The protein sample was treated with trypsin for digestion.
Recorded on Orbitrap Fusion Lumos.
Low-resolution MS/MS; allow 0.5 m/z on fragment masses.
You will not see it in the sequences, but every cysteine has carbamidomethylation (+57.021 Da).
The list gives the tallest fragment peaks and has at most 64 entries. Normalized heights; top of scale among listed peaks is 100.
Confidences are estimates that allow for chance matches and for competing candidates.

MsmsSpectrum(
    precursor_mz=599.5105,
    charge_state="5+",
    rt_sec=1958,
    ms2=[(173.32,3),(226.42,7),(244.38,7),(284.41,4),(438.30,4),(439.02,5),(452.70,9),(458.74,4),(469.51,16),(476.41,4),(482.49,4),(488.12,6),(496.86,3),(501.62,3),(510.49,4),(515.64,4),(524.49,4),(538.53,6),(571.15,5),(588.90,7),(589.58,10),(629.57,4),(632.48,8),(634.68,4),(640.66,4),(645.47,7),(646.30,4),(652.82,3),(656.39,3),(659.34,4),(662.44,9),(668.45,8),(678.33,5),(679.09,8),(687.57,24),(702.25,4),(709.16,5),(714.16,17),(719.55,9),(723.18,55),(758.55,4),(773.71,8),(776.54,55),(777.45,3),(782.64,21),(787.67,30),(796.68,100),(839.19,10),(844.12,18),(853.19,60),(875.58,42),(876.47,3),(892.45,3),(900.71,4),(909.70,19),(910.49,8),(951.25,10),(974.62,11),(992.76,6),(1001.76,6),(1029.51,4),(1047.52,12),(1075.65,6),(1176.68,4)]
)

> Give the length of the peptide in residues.
26 amino acid residues.

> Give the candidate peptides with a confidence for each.
#1 EQFRPHDHPNDAFLLTTVVGSYPKPK - 99%

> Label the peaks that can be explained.
y2 at 244.38; y4 at 469.51; y5 at 632.48; y6 at 719.55; y7 at 776.54; y8 at 875.58; y8^2+ at 438.30; y9 at 974.62; y10 at 1075.65; y10^2+ at 538.53; y11 at 1176.68; y11^2+ at 588.90; y12^2+ at 645.47; b8 at 1047.52; b8^2+ at 524.49; b11^2+ at 687.57; b12^2+ at 723.18; b13^2+ at 796.68; b14^2+ at 853.19; b15^2+ at 909.70; y7-H2O at 758.55; b7-H2O at 892.45; b8-H2O at 1029.51; b13-H2O^2+ at 787.67; b14-H2O^2+ at 844.12; b16-H2O^2+ at 951.25; y8 iso1 at 876.47

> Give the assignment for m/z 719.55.
The ion at m/z 719.55 is y6, corresponding to the last 6 residues (SYPKPK), charge 1+.

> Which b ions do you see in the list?
b8, b11, b12, b13, b14 and b15.